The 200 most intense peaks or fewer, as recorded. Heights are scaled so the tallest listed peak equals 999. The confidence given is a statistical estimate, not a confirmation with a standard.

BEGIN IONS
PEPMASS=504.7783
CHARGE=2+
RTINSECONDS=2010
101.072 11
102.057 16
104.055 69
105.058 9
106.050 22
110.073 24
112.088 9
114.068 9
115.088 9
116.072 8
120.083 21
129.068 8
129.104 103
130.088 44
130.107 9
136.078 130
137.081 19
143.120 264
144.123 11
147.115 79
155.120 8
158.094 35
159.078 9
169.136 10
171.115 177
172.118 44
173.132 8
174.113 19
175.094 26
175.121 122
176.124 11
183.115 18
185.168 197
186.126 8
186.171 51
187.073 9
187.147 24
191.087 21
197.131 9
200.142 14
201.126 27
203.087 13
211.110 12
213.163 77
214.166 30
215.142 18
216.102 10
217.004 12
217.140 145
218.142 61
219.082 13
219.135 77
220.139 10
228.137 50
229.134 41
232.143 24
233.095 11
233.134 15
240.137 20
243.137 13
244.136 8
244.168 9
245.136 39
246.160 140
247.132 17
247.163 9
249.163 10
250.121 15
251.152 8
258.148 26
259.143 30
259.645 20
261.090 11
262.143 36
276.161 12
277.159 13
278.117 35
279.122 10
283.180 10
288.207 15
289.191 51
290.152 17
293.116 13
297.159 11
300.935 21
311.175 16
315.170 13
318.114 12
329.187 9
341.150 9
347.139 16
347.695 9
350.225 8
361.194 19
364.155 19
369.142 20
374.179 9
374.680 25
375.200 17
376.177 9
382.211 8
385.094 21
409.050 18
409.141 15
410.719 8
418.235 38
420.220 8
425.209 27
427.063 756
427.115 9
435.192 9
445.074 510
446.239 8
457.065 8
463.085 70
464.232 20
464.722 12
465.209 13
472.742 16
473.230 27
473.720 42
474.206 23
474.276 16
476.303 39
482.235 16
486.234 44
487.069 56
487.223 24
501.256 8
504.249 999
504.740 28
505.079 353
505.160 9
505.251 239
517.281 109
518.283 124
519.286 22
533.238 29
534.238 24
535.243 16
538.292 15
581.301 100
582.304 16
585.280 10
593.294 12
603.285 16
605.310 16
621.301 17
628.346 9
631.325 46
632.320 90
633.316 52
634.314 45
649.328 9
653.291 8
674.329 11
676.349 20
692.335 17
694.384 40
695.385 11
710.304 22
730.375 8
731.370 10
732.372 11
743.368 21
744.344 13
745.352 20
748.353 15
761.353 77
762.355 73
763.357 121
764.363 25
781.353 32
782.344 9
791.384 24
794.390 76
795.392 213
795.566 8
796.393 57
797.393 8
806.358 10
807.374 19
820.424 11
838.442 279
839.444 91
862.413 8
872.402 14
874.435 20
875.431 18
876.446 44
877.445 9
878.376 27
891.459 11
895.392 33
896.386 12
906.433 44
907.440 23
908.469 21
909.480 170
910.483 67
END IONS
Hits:
* VAGSIYEAAK 99%
Calculated monoisotopic mass: 1007.5288 Da | Mass error: +13.2 ppm | Source protein: Serine hydrolase (RAK27_01975, A0AAW9JZ55) | Protein positions: 398-407 | Species: Carnobacterium maltaromaticum | Precursor neutral mass: 1007.542 Da
Peaks accounted for: 838.44 [y8] | 143.12 [a2] | 171.12 [b2] | 909.48 [y9] | 136.08 [immonium Y] | 129.10 [y1-H2O] | 581.30 [y5] | 839.44 [y8 M+1] | 147.12 [y1] | 910.48 [y9 M+1] | 289.19 [y3] | 228.14 [b3] | 172.12 [b2 M+1] | 130.09 [y1-NH3] | 694.38 [y6] | 418.24 [y4] | 201.13 [y2-NH3] | 258.15 [int GSI] | 240.14 [int GSI-H2O] | 364.16 [int YEA] | 137.08 [immonium Y M+1] | 582.30 [y5 M+1] | 102.06 [immonium E] | 200.14 [a3] | 315.17 [b4] | 144.12 [a2 M+1] | 820.42 [y8-H2O] | 695.39 [y6 M+1] | 297.16 [b4-H2O] | 216.10 [int AGS] | 435.19 [int YEAA] | 329.19 [int AGSI] | 347.70 [y6 2+] | 130.11 [y1-H2O M+1] | 382.21 [y7-H2O 2+] | 446.24 [y9-H2O 2+] | 410.72 [y8-H2O 2+]
Apparently also in the isolation window: MLEVNEDR (2+), giving 175.12 [y1] | 245.14 [b2] | 290.15 [y2] | 374.18 [b3] | 533.24 [y4] | 761.35 [y6] | 874.44 [y7]

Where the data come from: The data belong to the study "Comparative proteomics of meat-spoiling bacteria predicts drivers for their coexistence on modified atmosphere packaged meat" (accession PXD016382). Cleaved with trypsin. Data were collected with HCD fragmentation on Q Exactive HF-X.